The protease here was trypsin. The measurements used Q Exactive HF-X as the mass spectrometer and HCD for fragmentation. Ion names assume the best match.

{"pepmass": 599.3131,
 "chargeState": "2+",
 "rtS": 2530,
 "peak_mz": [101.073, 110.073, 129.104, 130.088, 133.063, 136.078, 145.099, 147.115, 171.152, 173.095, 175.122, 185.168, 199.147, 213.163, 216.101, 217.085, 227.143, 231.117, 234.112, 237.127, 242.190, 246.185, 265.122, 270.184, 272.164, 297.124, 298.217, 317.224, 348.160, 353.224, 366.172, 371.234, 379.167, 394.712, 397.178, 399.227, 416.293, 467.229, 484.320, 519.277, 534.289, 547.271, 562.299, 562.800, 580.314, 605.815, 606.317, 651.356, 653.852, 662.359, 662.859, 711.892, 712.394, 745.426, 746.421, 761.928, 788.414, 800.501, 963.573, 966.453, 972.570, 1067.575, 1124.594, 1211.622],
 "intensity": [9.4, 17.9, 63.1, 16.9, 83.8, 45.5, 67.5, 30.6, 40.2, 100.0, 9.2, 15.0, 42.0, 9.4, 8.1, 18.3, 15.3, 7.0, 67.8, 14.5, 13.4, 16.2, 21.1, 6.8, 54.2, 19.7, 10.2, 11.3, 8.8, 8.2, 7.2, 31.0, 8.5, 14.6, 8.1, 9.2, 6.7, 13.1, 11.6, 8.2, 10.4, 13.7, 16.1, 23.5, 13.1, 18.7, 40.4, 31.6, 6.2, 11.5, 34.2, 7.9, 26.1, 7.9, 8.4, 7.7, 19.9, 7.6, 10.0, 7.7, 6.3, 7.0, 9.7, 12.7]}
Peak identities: 175.122 [y1 +R] | 467.229 [y3 +YE] | 580.314 [y4 +L] | 651.356 [y5 +A] | 788.414 [y6 +H] | 394.712 [y6^2+] | 297.124 [b3 +[Gln->pyro-Glu]-QAN] | 547.271 [b5 +LH] | 519.277 [a5] | 101.073 [imm. Q] | 110.073 [imm. H] | 136.078 [imm. Y]
ID: [Gln->pyro-Glu]-QANLHALYER
Confidence in the match: very high
Close rivals: none close
Molecular formula: C53H80N16O16
Precursor error: +14.9 ppm
Cleavages seen: 6 of 9
Source protein: ATP-dependent helicase/nuclease subunit A (addA, A0AAW8RAB4)
Residues: 760-769
Observed mass: 1196.612 Da
Residues whose order the peaks leave open: Q1-N3, Y8-E9